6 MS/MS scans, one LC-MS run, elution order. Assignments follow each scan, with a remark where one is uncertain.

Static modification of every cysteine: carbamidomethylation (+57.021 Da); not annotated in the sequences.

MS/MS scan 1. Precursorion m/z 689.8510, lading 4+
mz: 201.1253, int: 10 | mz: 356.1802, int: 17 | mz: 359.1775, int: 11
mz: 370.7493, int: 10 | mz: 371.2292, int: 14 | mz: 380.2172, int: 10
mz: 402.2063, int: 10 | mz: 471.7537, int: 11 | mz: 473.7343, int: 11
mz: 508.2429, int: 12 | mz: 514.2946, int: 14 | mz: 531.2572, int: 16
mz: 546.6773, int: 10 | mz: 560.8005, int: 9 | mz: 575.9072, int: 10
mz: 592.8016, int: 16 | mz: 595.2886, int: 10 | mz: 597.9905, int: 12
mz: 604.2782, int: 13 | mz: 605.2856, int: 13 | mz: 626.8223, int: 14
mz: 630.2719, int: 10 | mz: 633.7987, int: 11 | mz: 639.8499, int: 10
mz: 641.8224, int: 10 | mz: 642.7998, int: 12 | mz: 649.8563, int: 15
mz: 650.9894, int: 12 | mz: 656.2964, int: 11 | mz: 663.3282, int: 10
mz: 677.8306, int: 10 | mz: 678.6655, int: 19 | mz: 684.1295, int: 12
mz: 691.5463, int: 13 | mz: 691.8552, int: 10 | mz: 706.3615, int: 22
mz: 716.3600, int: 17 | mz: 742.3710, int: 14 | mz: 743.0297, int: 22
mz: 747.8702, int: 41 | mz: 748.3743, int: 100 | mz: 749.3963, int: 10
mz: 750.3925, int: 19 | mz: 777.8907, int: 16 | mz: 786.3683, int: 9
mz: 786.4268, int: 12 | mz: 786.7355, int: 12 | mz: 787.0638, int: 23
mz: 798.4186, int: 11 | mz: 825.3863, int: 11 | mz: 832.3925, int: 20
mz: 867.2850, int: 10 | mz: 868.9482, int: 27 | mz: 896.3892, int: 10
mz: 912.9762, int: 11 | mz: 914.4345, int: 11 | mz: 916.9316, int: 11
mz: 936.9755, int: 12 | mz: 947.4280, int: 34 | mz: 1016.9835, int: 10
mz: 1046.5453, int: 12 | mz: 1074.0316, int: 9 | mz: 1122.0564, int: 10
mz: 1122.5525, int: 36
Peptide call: TADLIPLCHQLPLSHIDIDYEHR, fairly high
Residues the ladder does not order: T1-I5, P6-L7, H9-L11, P12-L13, S14-I16, I18-D19, Y20-R23
Explained peaks: y18+++ at 748.3743, y12++ at 747.8702, y7 at 947.4280, y6 at 832.3925, b5 at 514.2946, y4 at 604.2782, y10++ at 642.7998, y15++ at 936.9755, y10-H2O++ at 633.7987, y18++ at 1122.0564, y16++ at 1016.9835

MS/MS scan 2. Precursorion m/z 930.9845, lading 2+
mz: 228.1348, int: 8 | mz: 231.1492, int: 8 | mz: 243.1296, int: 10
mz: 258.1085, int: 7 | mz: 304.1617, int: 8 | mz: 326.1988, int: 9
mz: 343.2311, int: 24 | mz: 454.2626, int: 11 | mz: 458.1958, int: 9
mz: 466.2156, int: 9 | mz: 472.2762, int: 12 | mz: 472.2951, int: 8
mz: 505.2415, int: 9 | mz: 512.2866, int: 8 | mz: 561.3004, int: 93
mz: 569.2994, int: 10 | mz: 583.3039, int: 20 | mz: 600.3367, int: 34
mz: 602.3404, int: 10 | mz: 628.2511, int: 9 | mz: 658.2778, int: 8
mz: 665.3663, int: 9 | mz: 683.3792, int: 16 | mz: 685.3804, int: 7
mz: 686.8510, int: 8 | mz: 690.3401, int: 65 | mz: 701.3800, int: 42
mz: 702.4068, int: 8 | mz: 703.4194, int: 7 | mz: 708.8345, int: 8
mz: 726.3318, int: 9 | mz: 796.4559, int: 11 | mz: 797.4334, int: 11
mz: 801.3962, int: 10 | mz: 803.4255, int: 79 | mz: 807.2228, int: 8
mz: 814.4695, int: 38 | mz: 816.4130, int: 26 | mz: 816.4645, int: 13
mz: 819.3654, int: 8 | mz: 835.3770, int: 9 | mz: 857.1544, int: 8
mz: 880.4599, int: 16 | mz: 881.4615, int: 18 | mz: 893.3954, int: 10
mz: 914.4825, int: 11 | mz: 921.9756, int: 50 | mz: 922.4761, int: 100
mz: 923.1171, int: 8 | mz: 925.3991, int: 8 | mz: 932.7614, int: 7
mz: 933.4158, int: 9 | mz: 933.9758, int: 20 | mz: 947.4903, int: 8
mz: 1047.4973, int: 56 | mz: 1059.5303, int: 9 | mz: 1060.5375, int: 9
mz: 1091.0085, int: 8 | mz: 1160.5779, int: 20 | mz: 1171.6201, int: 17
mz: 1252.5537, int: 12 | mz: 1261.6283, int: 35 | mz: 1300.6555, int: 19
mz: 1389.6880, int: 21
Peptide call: TKLEQTLDELEGSLER, low / TKLEQTLDEIEGSLER, low
The I/L forms fit the peaks equally well.
Explained peaks under the best match: parent-NH3++ at 922.4761, y5 at 561.3004, y7 at 803.4255, y6 at 690.3401, y9 at 1047.4973, parent-H2O++ at 921.9756, b6 at 701.3800, b7 at 814.4695, y11 at 1261.6283, b5 at 600.3367, y14++ at 816.4130, b3 at 343.2311, y12 at 1389.6880, y10 at 1160.5779, b5-NH3 at 583.3039, b11 at 1300.6555, b10 at 1171.6201, y15++ at 880.4599, b6-H2O at 683.3792, b4 at 472.2762, b7-H2O at 796.4559, b7-NH3 at 797.4334, b4-H2O at 454.2626, y2 at 304.1617, int. EQ at 258.1085

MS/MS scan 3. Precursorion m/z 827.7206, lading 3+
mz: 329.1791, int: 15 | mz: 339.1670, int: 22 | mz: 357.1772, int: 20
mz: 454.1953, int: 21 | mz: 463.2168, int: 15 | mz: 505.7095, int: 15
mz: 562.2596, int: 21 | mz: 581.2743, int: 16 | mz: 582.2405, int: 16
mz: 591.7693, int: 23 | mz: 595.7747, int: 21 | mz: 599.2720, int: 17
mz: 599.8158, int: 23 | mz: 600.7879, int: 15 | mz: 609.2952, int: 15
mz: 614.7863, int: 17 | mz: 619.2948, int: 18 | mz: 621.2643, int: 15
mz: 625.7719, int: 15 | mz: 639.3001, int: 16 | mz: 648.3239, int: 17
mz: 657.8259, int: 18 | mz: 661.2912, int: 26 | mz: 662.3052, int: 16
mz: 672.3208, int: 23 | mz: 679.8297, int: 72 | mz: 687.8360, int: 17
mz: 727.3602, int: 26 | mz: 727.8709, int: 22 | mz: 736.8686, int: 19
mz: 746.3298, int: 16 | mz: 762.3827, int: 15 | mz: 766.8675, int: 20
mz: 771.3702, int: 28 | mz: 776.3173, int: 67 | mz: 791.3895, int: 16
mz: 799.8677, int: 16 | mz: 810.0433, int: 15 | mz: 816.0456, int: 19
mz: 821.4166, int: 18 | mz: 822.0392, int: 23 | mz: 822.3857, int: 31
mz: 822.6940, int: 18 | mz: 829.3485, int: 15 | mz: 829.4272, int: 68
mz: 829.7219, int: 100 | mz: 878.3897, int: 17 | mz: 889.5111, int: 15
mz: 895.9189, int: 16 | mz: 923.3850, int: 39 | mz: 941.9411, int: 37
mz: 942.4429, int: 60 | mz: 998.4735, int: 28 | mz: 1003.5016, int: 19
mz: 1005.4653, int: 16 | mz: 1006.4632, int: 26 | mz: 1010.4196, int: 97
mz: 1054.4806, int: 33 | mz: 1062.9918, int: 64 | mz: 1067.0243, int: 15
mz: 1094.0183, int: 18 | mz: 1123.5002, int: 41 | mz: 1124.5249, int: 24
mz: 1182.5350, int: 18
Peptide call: ENLNQGFTHGFLLSFDNEQDR, fairly high
Residues the ladder does not order: E1-L3, N4-Q5, G6-L12, N17-R21
Explained peaks: y8 at 1010.4196, b12++ at 679.8297, y6 at 776.3173, y18++ at 1062.9918, y16++ M+1 at 942.4429, y9 at 1123.5002, y7 at 923.3850, y16++ at 941.9411, y18-NH3++ at 1054.4806, b14-NH3++ at 771.3702, y5 at 661.2912, b13-H2O++ at 727.3602, parent-NH3+++ at 822.0392, b3-H2O at 339.1670, b4-NH3 at 454.1953, y9++ at 562.2596, b3 at 357.1772, b5-H2O at 581.2743, int. LSFD at 463.2168, a3 at 329.1791, y8++ at 505.7095

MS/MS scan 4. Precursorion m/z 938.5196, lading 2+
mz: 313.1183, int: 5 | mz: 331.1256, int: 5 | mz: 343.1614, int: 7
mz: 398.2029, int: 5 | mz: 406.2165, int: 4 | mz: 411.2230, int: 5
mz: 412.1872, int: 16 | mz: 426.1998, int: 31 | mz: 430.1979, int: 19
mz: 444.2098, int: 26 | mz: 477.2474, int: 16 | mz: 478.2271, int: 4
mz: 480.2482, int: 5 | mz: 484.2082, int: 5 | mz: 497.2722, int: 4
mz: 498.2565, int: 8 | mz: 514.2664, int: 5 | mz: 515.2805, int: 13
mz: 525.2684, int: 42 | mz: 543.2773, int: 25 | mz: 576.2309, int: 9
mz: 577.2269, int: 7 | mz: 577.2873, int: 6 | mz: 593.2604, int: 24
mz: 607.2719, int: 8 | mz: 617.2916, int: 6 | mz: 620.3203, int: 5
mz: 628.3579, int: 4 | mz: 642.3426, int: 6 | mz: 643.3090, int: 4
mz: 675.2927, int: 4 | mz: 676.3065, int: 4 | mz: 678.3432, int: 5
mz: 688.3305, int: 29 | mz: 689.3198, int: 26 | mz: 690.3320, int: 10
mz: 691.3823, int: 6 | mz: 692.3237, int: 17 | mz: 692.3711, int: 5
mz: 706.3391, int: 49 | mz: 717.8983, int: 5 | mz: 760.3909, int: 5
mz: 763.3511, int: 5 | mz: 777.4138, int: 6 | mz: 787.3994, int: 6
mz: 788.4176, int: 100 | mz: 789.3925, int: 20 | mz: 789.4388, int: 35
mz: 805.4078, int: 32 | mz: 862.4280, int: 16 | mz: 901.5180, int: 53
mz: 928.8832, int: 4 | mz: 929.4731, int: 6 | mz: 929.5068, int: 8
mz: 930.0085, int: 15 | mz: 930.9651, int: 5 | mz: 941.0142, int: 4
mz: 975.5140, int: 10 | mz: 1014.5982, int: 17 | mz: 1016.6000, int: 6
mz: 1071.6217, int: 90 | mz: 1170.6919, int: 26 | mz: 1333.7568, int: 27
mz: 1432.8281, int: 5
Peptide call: IDNTVYVGILPTIAMQK, high
Residues the ladder does not order: I1-N3, L10-P11, T12-I13, M15-K17
Explained peaks: y10 at 1071.6217, y8 at 901.5180, b6 at 706.3391, b5-H2O at 525.2684, b7 at 805.4078, b4-H2O at 426.1998, b6-H2O at 688.3305, y12 at 1333.7568, b6-NH3 at 689.3198, b4 at 444.2098, y11 at 1170.6919, b5 at 543.2773, y9 at 1014.5982, b8 at 862.4280, y4 at 477.2474, parent-NH3++ at 930.0085, a5 at 515.2805, b9 at 975.5140, parent-H2O++ at 929.5068, b3 at 343.1614, a7 at 777.4138, b7-H2O at 787.3994, y6 at 691.3823, int. PTIAM at 514.2664, int. DNT at 331.1256, a6 at 678.3432, y13 at 1432.8281, int. NTVY at 478.2271, y3 at 406.2165

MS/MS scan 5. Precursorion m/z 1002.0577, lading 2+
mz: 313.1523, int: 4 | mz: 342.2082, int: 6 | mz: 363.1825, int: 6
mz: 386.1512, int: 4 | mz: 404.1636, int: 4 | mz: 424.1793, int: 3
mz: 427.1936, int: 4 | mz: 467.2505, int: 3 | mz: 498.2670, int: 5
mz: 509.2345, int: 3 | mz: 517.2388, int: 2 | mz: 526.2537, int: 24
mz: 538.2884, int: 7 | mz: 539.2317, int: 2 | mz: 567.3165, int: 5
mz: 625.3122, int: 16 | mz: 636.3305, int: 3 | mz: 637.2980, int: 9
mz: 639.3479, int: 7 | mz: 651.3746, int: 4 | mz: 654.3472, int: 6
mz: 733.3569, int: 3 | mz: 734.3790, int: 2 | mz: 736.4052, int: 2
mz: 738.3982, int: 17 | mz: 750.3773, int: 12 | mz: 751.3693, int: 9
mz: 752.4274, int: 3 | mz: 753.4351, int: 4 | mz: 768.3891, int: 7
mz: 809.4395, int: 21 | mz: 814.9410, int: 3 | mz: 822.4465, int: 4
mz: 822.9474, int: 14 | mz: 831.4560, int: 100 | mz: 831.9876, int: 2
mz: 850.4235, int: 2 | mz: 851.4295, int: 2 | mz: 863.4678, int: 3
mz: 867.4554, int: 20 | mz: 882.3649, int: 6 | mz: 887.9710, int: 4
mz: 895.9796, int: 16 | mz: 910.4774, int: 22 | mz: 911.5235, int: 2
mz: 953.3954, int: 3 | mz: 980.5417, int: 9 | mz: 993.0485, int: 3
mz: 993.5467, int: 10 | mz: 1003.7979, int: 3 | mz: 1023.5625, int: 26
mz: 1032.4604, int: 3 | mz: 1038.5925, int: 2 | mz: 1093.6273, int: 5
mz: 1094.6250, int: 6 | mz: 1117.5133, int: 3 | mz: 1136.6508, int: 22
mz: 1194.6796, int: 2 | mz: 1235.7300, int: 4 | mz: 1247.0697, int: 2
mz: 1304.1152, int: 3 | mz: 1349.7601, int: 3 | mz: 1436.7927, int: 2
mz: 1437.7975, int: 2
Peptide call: VLEPQSNVILTALVYGMR, high
Residues the ladder does not order: V1-L2, P4-Q5, G16-R18
Explained peaks: y15++ at 831.4560, y9 at 1023.5625, y4 at 526.2537, y8 at 910.4774, y10 at 1136.6508, y7 at 809.4395, b8 at 867.4554, y6 at 738.3982, y16++ at 895.9796, y5 at 625.3122, y15-NH3++ at 822.9474, b7-H2O at 750.3773, parent-NH3++ at 993.5467, b7-NH3 at 751.3693, b9 at 980.5417, b7 at 768.3891, int. PQSNVI at 639.3479, b3 at 342.2082, y3 at 363.1825, b6 at 654.3472, b5 at 567.3165, b10 at 1093.6273, y11 at 1235.7300, int. PQSN at 427.1936, int. PQS at 313.1523, y15-H2O++ at 822.4465, b6-H2O at 636.3305, parent-H2O++ at 993.0485, y12 at 1349.7601, b8-NH3 M+1 at 851.4295, y13 M+1 at 1437.7975, b11 at 1194.6796, y13 at 1436.7927, b8-NH3 at 850.4235

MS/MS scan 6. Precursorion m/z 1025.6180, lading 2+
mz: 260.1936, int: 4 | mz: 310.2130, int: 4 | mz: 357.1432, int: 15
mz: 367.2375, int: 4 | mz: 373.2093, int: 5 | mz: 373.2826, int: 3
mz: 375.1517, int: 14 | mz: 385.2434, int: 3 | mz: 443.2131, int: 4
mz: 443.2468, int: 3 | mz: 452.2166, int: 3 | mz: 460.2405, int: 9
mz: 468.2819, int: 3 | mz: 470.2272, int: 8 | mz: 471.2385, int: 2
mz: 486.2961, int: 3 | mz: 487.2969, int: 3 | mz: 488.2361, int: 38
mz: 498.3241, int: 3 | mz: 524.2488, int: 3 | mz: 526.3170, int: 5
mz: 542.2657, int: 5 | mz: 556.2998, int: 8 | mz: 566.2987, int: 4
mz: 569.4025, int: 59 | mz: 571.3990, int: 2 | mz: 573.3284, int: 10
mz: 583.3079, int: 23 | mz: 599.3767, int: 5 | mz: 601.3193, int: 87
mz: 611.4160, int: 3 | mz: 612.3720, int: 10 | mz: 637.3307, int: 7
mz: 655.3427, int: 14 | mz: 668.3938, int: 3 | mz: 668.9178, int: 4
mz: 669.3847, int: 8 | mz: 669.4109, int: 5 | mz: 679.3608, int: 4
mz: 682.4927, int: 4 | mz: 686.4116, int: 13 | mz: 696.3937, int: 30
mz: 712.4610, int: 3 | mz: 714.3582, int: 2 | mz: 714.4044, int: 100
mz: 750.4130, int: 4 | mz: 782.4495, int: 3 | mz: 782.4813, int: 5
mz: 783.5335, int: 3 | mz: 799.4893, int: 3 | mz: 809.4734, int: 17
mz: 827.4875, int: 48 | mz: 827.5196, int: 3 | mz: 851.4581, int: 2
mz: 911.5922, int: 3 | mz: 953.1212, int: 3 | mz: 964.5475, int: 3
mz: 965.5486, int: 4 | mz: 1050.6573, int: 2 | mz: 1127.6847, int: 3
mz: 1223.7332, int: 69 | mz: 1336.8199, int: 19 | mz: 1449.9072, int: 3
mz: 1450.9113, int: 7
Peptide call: DTSALLLLPTNQTIPVLLK, high
Residues the ladder does not order: D1-A4, P9-N11, P15-V16, L18-K19
Explained peaks: b7 at 714.4044, b6 at 601.3193, y11 at 1223.7332, y5 at 569.4025, b8 at 827.4875, b5 at 488.2361, b7-H2O at 696.3937, b6-H2O at 583.3079, y12 at 1336.8199, b8-H2O at 809.4734, b4-H2O at 357.1432, b4 at 375.1517, int. PTNQTI at 655.3427, a7 at 686.4116, a6 at 573.3284, y11++ at 612.3720, a5 at 460.2405, b5-H2O at 470.2272, int. TSAL at 373.2093, y2 at 260.1936, y12++ at 668.9178, y6 at 682.4927, int. IPV at 310.2130, y13 at 1449.9072, y8 at 911.5922, a8 at 799.4893, y3 at 373.2826, y7 at 783.5335, int. SALL at 385.2434

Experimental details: The analysed material came from Adineta vaga. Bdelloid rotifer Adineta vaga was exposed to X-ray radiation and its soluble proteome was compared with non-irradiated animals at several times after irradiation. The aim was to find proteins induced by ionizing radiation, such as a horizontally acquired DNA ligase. Experimental condition: material: whole animal soluble protein extract. The protease here was trypsin. For these measurements the instrument was timsTOF Pro.